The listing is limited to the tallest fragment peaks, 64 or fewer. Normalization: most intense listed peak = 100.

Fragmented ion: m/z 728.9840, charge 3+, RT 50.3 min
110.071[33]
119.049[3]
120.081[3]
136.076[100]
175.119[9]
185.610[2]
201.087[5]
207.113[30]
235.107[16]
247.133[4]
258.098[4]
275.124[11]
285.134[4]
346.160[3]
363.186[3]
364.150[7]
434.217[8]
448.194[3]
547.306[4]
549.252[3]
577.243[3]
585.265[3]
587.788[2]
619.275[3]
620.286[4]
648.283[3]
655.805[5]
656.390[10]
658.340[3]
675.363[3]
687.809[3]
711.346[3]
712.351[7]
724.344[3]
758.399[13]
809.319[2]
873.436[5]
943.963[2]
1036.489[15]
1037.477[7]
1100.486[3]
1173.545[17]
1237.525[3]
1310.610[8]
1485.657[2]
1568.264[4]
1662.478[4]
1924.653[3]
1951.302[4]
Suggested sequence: YAEYFHHHYDM[+15.9949]QLAGMR [99%]
Theoretical neutral mass: 2183.9306 Da | Mass error: -0.2 ppm | Intensity explained: 76% | Backbone bonds with an ion: 9 of 16 | Residues whose order the peaks leave open: Y1-A2, Y4-H6, Y9-M11, A14-M16
Fragment assignments:
- 110.071: imm. H
- 120.081: imm. F
- 136.076: imm. Y
- 175.119: y1
- 201.087: int(AE)
- 207.113: a2
- 235.107: b2
- 275.124: int(HH)
- 285.134: int(FH)
- 364.150: b3
- 434.217: y4
- 547.306: y5
- 577.243: int(EYFH)
- 619.275: y10^2
- 655.805: y11-CH4SO^2
- 658.340: y6-NH3
- 675.363: y6
- 687.809: y11^2
- 758.399: y7-CH4SO
- 1036.489: y9-CH4SO
- 1100.486: y9
- 1173.545: y10-CH4SO
- 1310.610: y11-CH4SO

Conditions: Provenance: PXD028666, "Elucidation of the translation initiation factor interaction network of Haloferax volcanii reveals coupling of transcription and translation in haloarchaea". Sample species: Haloferax volcanii. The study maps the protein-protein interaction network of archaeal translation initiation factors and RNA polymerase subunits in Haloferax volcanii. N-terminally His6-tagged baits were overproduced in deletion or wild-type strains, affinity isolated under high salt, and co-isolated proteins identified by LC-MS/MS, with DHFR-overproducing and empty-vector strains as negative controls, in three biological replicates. Experimental condition: material: cytoplasmic extract, nickel affinity eluate; extract: His6-tag co-affinity isolation, tryptic digest. Proteins were cut into peptides with trypsin. Mass spectrometer: LTQ Orbitrap Velos. Fragmentation method: HCD.